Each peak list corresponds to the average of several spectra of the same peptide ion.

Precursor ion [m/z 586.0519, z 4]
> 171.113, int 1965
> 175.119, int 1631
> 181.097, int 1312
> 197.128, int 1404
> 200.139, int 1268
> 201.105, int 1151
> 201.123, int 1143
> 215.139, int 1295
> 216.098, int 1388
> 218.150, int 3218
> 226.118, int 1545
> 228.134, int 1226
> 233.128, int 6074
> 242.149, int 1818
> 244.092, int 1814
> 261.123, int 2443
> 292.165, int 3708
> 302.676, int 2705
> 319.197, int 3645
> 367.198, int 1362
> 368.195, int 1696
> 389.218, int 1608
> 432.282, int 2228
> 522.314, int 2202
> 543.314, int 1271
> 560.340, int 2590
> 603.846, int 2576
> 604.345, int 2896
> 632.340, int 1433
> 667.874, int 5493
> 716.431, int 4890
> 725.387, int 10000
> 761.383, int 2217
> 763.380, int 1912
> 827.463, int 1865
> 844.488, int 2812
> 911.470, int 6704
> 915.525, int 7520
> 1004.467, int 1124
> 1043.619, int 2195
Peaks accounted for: y2 218.150; y3 319.197; y4 432.282; y5 560.340; y7 716.431; y8 844.488; y9 915.525; y10 1043.619; y10++ 522.314; y11++ 603.846; y13++ 667.874; y14++ 725.387; y18++ 911.470; b7 763.380; y2-H2O 200.139; y2-NH3 201.123; y5-NH3 543.314; y8-NH3 827.463; a2 201.105; int. LT-H2O 197.128; int. LT 215.139; int. VQ 228.134; int. PY-CO 233.128; int. QL 242.149; int. N[Deamidated]GA 244.092; int. PY 261.123; int. YK 292.165; int. PYK 389.218; int. PYKGSV 632.340; y11++ iso1 604.345
ID: MPYKGSVEN[Deamidated]GAYKAQGVQLTAK
Estimated confidence: 0.99
Modifications: deamidation on N9
Calculated mass: 2340.1784 Da
Source protein: Outer membrane protein A (ompA, P0A910)
Protein positions: 82-103
Organism: Escherichia coli

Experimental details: The sample was taken from Escherichia coli. The method of fragmentation was HCD.